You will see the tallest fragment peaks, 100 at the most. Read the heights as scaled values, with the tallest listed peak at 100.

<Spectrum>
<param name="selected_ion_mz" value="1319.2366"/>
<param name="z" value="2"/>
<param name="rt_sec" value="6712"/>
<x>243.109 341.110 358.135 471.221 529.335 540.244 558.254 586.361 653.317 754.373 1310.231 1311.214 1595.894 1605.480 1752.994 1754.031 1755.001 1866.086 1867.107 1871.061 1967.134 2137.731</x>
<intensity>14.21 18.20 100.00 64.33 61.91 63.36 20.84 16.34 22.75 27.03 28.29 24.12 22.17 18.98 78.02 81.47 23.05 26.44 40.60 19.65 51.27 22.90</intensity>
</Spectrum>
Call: [+57.0215]-NADLSITLGTSLQIRPSGNLPLATK - 40%; else none of these - 60%
Measured neutral mass: 2636.459 Da
Annotation: 243.109 -> b2 | 341.110 -> b3-NH3 | 358.135 -> b3 | 471.221 -> b4 | 529.335 -> y5 | 540.244 -> b5-H2O | 558.254 -> b5 | 754.373 -> b7-H2O | 1310.231 -> precursor-H2O^2+ | 1752.994 -> y17 | 1866.086 -> y18 | 1967.134 -> y19

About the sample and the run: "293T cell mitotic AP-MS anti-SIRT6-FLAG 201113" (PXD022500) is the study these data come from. The sample originates from Homo sapiens. Conditions of this sample: strain: HEK293T; material: cells; treatment: paclitaxel (mitotic arrest); time: mitosis; medium: DMEM with 10% fetal bovine serum; extract: anti-FLAG immunoprecipitation, in-gel digest. Peptides were generated by digestion with trypsin. Fragmentation by HCD; spectra measured on Q Exactive HF.